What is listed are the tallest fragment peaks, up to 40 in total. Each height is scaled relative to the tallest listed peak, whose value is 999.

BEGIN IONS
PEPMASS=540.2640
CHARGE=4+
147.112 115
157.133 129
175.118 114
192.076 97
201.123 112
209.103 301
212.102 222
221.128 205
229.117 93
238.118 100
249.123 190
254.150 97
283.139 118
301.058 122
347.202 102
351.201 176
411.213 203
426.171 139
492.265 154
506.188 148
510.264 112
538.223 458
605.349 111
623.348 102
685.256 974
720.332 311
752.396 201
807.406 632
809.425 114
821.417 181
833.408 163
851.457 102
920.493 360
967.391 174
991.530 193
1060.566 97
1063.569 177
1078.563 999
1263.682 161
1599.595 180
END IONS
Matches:
1) AHVDDM[Oxidation]PNALSALSDLHAHK, probability 98%
Modifications: oxidation on M6; Calculated mass: 2157.0273 Da; Precursor mass error: -0.2 ppm; Matched intensity: 57%; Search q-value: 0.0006
Ions assigned:
- 147.112: y1
- 201.123: internal LS
- 209.103: b2
- 212.102: b4^2+
- 229.117: internal DL
- 283.139: internal PNA
- 492.265: y4
- 538.223: b5
- 605.349: y5
- 685.256: b6
- 807.406: y7
- 920.493: y8
- 967.391: b9
- 991.530: y9
- 1078.563: y10

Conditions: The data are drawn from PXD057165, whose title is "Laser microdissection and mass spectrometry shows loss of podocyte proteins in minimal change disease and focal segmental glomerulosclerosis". Sample organism: Homo sapiens. Sample details: material: kidney glomeruli (laser-microdissected, FFPE biopsy); clinical group: control (time zero kidney transplant). The digesting enzyme was trypsin. Spectrometer: Q Exactive.